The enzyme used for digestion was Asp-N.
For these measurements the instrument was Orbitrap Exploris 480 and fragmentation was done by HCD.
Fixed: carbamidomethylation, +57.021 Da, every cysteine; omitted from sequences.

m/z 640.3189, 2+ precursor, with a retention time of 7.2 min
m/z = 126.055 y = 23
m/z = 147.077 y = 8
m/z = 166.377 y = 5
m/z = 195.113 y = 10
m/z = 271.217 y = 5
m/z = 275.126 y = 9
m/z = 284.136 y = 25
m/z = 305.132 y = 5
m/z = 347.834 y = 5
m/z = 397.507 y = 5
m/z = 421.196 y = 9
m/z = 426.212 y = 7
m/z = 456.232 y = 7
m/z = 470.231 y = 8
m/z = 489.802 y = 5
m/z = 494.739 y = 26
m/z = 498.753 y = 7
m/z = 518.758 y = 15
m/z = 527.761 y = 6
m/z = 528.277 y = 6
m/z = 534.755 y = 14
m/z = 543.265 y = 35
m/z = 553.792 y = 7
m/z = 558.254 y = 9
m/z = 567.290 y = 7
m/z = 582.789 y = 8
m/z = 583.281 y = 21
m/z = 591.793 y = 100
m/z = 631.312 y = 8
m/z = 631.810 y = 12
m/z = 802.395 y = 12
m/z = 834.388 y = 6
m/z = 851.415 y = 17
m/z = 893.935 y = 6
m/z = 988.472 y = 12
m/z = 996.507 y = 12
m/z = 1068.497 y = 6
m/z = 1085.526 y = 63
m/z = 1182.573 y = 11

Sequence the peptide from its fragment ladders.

Precursor m/z = 640.3189, charge = 2+, neutral mass = 1278.623 Da.

The y-ion series, read from the C-terminus, with a start of 19.018 (water plus a proton):
y1 147.077: +128.059 = Q
y2 284.136: +137.059 = H
y3 421.196: +137.060 = H
y4 558.254: +137.058 = H
y6 851.415: +293.161 = a gap that fits H + R (order open)
y7 988.472: +137.057 = H
y8 1085.526: +97.054 = P
y9 1182.573: +97.047 = P
Mass difference, last y ion to MH+: 97.06 = P

b ions in order from the N-terminus, measured from a proton (1.007):
b2 195.113: +194.106 = maybe P + P
b(n) 996.507: +801.394 = an unread stretch
From the end of the b ladder to the whole peptide (MH+, less water): 265.11 = a gap that fits H + Q (order open)

The steps fix PPPH[293.161]HHHQ, where a mass stands for residues that they leave open.

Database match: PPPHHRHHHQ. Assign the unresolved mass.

HR accounts for the 293.161 gap (calc. 293.160).
Whole peptide: calculated 1278.623 Da, measured 1278.623.

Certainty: 0.99
Peak annotations:
- y1+, 147.077
- b2+, 195.113
- int(HH), 275.126
- y2+, 284.136
- y3+, 421.196
- y6++, 426.212
- y7++, 494.739
- b8++, 498.753
- int(PHHR), 528.277
- y8-NH3++, 534.755
- y8++, 543.265
- y4+, 558.254
- b9++, 567.290
- y9-NH3++, 583.281
- y9++, 591.793
- precursor-H2O++, 631.312
- precursor-NH3++, 631.810
- int(PHHRHH), 802.395
- y6-NH3+, 834.388
- y6+, 851.415
- y7+, 988.472
- b8+, 996.507
- y8-NH3+, 1068.497
- y8+, 1085.526
- y9+, 1182.573